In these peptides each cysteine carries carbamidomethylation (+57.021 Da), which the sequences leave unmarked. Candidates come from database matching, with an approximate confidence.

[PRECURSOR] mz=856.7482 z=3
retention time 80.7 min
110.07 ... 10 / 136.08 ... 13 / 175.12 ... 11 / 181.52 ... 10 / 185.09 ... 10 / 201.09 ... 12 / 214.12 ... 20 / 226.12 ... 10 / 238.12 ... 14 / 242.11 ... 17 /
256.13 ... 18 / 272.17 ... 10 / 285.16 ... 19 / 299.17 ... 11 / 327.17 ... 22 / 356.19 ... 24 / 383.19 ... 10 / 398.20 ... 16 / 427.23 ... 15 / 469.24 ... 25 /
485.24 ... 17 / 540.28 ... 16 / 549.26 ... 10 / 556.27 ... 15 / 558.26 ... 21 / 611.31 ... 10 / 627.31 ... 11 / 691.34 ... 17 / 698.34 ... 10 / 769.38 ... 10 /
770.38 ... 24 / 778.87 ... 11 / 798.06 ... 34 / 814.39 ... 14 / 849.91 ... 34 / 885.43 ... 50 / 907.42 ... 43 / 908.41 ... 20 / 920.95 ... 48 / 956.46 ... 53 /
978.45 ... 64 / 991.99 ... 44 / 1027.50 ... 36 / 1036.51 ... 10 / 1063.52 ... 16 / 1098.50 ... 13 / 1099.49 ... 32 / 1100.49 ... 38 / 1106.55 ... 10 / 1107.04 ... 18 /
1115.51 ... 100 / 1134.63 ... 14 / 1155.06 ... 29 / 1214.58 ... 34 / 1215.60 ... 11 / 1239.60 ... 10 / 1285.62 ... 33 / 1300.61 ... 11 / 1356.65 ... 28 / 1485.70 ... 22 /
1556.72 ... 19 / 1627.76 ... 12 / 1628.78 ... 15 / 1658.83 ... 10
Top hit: ASTPSAAAAAAAAAEAAVHASEASSSSPR
Chance of being right: 99%
Other contenders: n/a
PTMs: none
Monoisotopic mass: 2567.2212 Da
Precursor mass error: +0.6 ppm
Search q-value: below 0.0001
From protein: EF hand domain-containing protein (TGME49_216620, A0A125YJZ8)
Labelled peaks: 110.07: immonium H, 175.12: y1, 185.09: internal-PS, 201.09: internal-AE, 214.12: internal-AAA, 238.12: internal-PSA-H2O, 242.11: b3-H2O, 256.13: internal-PSA, 272.17: y2, 285.16: internal-AAAA, 327.17: internal-PSAA, 398.20: internal-PSAAA, 469.24: internal-PSAAAA, 549.26: y11-H2O++, 558.26: y11++, 691.34: y7, 770.38: y26+++, 778.87: y16++, 814.39: y17++, 849.91: y18++, 885.43: y19++, 907.42: y9, 920.95: y20++, 956.46: y21++, 978.45: y10, 991.99: y22++, 1027.50: y23++, 1098.50: y11-NH3, 1106.55: y25++, 1107.04: y25++ isotope, 1115.51: y11, 1155.06: y26++, 1214.58: y12, 1285.62: y13, 1356.65: y14, 1485.70: y15, 1556.72: y16, 1627.76: y17

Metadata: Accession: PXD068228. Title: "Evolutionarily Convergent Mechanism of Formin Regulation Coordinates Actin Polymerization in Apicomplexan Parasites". The sample originates from Toxoplasma gondii ME49. Sample conditions: strain: ME49; extract: in-gel tryptic digest. The digestion used trypsin. These spectra were measured on Orbitrap Eclipse.